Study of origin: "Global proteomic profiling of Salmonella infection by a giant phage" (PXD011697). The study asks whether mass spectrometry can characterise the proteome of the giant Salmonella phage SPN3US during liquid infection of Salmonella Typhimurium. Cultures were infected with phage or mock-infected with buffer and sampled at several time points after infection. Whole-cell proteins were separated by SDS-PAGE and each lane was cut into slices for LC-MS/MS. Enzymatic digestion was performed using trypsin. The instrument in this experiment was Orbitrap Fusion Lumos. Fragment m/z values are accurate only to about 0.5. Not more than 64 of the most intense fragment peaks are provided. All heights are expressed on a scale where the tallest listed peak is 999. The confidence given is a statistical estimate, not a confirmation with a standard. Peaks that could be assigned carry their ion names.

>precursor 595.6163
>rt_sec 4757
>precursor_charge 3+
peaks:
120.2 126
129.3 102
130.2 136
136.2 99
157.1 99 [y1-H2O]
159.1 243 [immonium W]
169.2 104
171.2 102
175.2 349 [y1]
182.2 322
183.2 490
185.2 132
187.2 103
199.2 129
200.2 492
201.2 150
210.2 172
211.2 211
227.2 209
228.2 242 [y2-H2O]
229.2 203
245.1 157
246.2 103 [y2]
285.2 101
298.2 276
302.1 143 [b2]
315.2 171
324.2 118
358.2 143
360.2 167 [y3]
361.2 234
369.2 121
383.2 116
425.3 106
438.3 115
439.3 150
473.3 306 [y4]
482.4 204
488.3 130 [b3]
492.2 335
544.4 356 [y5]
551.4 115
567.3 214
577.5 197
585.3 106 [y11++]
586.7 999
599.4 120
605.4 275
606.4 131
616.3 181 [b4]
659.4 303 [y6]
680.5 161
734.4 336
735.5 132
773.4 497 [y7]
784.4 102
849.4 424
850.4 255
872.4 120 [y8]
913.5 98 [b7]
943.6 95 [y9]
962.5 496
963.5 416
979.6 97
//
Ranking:
* WDWQPEAVNDALNAR | 99%
PTMs: none | Calculated mass: 1783.8278 Da | Error: -0.4 ppm | Share of listed intensity explained: 26% | Bond coverage: 12 of 14 | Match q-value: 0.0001